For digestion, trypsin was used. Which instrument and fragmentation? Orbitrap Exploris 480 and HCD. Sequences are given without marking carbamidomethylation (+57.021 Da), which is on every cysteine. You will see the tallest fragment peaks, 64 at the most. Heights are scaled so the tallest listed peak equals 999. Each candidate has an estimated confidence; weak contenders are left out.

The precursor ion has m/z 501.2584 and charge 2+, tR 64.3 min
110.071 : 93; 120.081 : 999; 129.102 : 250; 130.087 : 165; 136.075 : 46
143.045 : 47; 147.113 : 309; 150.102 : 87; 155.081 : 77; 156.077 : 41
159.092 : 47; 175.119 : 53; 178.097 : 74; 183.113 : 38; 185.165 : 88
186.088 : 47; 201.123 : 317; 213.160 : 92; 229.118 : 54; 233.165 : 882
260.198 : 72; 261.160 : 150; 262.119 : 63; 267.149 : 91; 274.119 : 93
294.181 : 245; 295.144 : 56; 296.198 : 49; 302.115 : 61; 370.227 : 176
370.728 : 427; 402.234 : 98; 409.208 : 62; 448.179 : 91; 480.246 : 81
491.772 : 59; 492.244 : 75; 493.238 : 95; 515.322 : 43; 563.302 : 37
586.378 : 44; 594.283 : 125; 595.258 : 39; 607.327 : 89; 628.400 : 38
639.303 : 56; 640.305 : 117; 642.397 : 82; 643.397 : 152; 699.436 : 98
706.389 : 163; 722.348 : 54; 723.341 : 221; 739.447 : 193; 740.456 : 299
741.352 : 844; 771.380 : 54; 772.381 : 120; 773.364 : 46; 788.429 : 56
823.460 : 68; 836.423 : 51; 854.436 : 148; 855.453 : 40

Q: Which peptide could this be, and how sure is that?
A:
#1 FIFNADFK	99%

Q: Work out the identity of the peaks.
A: 120.081 -> immonium F, 129.102 -> y1-H2O, 130.087 -> y1-NH3, 147.113 -> y1, 186.088 -> int(NA), 233.165 -> a2, 261.160 -> b2, 262.119 -> int(FN), 294.181 -> y2, 409.208 -> y3, 448.179 -> int(FNAD), 480.246 -> y4, 594.283 -> y5, 723.341 -> y6-H2O, 741.352 -> y6, 836.423 -> y7-H2O, 854.436 -> y7

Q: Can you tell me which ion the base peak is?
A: The signal at m/z 120.081 corresponds to immonium F, namely the immonium ion of phenylalanine.

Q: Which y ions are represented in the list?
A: y1, y2, y3, y4, y5, y6 and y7.

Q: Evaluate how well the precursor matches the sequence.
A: The theoretical value, m/z 501.2582, yields a relative error of +0.4 ppm.